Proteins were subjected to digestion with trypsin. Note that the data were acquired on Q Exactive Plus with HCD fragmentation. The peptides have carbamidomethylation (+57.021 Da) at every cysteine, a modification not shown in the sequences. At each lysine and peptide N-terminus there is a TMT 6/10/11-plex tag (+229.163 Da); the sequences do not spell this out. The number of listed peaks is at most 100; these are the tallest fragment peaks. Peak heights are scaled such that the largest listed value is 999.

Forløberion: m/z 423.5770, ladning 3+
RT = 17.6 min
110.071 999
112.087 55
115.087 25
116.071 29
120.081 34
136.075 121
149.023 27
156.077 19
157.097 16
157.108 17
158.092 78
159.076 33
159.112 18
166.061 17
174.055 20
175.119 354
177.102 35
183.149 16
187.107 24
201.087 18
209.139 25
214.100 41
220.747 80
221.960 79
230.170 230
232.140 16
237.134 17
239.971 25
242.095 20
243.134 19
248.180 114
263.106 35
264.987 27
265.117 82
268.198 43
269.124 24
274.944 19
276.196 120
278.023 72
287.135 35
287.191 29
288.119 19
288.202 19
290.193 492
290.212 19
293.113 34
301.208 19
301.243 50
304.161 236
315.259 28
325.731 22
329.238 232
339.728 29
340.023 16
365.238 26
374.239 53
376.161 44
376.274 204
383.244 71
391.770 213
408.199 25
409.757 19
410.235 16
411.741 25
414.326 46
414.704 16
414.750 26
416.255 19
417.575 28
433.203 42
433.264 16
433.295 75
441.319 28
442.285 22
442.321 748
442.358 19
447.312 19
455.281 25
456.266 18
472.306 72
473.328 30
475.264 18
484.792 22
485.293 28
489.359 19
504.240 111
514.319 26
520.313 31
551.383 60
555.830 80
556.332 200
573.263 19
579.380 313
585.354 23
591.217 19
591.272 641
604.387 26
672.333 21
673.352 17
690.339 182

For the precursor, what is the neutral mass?
By the relation M = (m/z − 1.00728) × 3, M is 1267.709 Da.

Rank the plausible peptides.
VIHVSAEER (0.99)

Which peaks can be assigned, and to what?
y1 at 175.119, y2 at 304.161, y3 at 433.203, y4 at 504.240, y5 at 591.272, y6 at 690.339, b1 at 329.238, b2 at 442.321, b3 at 579.380, b3++ at 290.193, b4++ at 339.728, b5++ at 383.244, y1-H2O at 157.108, y1-NH3 at 158.092, y2-NH3 at 287.135, y5-H2O at 573.263, y6-H2O at 672.333, b5-H2O++ at 374.239, b6-H2O++ at 409.757, a1 at 301.243, a2 at 414.326, a3 at 551.383, parent-H2O+++ at 417.575, int. SA at 159.076, int. VS-CO at 159.112, int. VS at 187.107, int. AE at 201.087, int. HV-CO at 209.139, int. HV at 237.134, int. SAE at 288.119, imm. H at 110.071, imm. R-NH3 at 112.087, whole tag at 230.170

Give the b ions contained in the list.
b1, b2, b3, b4 and b5.

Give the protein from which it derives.
Small ribosomal subunit protein bS1 (DQK91_03295, A0A6P1ZKT8), residues 521 to 529.

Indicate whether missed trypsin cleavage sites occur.
No, none.

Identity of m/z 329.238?
Assignment for m/z 329.238: b1, i.e. the first residue (V), charge 1+.